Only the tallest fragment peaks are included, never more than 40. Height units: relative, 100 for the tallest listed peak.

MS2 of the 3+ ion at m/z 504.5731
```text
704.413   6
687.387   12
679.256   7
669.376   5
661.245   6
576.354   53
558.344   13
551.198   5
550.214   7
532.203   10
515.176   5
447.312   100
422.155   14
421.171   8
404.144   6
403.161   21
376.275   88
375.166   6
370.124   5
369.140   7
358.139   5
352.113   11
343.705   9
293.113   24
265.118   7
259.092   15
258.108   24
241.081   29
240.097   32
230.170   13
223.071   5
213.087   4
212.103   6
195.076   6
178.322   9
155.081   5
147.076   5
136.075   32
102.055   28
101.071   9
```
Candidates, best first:
* EQYEEEQEAK[TMT6plex], 0.99
Modified residues: a TMT 6/10/11-plex tag on K10
Monoisotopic mass: 1510.6990 Da
Share of listed intensity explained: 87%
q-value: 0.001
Neutral mass: 1510.697 Da
Order not fixed by the main ion series: E1-Q2
Peak identities: 376.275 y1+ | 447.312 y2+ | 576.354 y3+ | 704.413 y4+ | 258.108 b2+ | 421.171 b3+ | 550.214 b4+ | 679.256 b5+ | 558.344 y3-H2O+ | 687.387 y4-NH3+ | 343.705 y4-H2O++ | 240.097 b2-H2O+ | 241.081 b2-NH3+ | 403.161 b3-H2O+ | 404.144 b3-NH3+ | 532.203 b4-H2O+ | 661.245 b5-H2O+ | 102.055 a1+ | 259.092 internal EE | 265.118 internal YE-CO | 293.113 internal YE | 422.155 internal YEE | 551.198 internal YEEE | 101.071 immonium Q | 136.075 immonium Y | 230.170 tag ion

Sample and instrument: Sample origin: Mus musculus. Recorded for this sample: strain: C57BL/6J; material: quadriceps muscle; extract: TiO2 phosphopeptide enrichment (acetyl-lysine flow-through); sex: female; mixed groups: young, aged, aged + Corylin, pooled reference. Digest: trypsin. MS instrument: Orbitrap Fusion Lumos.